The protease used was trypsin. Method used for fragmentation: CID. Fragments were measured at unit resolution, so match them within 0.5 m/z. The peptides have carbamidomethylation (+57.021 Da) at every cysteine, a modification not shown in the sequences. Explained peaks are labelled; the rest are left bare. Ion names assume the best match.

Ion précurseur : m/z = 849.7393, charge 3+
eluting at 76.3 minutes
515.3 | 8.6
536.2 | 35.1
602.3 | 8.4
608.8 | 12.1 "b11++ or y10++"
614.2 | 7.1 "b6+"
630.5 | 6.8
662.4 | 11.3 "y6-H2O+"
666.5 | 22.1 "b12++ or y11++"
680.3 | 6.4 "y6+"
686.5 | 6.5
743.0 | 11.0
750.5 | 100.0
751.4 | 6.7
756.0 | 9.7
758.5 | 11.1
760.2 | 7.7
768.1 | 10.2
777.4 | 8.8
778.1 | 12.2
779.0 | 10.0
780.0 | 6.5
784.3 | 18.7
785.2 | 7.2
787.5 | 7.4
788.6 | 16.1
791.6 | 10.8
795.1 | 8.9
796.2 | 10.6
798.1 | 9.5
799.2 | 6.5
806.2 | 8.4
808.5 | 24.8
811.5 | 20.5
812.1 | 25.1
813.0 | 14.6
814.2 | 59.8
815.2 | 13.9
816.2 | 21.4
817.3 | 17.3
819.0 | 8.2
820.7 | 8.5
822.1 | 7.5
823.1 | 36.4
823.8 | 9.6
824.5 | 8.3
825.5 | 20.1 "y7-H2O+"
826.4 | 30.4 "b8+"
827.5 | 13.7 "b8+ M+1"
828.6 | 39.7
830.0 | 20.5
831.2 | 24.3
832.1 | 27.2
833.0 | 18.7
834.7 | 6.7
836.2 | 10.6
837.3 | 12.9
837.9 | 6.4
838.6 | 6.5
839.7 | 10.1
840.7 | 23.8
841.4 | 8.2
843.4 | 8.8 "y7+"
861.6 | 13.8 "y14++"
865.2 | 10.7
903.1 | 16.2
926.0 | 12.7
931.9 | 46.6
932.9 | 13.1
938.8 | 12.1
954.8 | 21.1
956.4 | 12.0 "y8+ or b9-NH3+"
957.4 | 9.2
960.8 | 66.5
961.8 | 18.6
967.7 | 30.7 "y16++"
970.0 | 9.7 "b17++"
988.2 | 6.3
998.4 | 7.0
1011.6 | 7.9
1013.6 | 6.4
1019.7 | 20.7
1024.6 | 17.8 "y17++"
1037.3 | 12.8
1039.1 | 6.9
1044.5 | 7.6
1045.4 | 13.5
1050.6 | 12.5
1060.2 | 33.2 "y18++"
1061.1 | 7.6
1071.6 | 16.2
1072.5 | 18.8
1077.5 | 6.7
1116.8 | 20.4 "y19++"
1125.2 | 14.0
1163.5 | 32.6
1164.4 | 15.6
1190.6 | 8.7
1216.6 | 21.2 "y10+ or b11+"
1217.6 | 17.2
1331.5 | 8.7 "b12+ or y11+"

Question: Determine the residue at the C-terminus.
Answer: Residue: lysine (K).

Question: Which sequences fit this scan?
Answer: APM(ox)IANPDFKDDPYIYAFDSLK (prob. 99%)

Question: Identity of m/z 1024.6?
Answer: m/z 1024.6, ion y17++, the last 17 residues (NPDFKDDPYIYAFDSLK), charge 2+.

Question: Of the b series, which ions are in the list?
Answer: b6, b8 and b17.